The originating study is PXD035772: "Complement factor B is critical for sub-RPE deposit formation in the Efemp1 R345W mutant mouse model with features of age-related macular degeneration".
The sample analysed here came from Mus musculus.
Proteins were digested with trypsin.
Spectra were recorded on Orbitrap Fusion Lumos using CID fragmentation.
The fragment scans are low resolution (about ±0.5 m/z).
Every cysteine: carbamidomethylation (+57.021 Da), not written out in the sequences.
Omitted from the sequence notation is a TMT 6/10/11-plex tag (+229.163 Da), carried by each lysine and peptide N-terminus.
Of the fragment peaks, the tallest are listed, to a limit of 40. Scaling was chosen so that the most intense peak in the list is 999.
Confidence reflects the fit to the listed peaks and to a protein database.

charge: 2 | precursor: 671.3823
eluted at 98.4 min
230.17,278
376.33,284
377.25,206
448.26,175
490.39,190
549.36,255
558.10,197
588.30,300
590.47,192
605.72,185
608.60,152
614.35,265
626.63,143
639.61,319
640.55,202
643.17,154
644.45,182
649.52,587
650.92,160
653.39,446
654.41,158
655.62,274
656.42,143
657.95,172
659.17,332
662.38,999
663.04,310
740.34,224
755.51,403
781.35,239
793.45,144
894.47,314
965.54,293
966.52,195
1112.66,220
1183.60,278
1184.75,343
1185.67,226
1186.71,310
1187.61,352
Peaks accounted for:
376.33 → y1
490.39 → y2
793.45 → y5
894.47 → y6
965.54 → y7
377.25 → b1
448.26 → b2
549.36 → b3
781.35 → b5
966.52 → b7
644.45 → y4-H2O
Peptide candidates:
#1 FATMTANK - confident, 99%
Molecular formula: C54[13C]8H102N12[15N]2O16S; Error: -2.1 ppm; Cleavages seen: 6 of 7; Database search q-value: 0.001; From protein: E3 SUMO-protein ligase RanBP2 (Ranbp2, Q9ERU9); Residues whose order the peaks leave open: M4-T5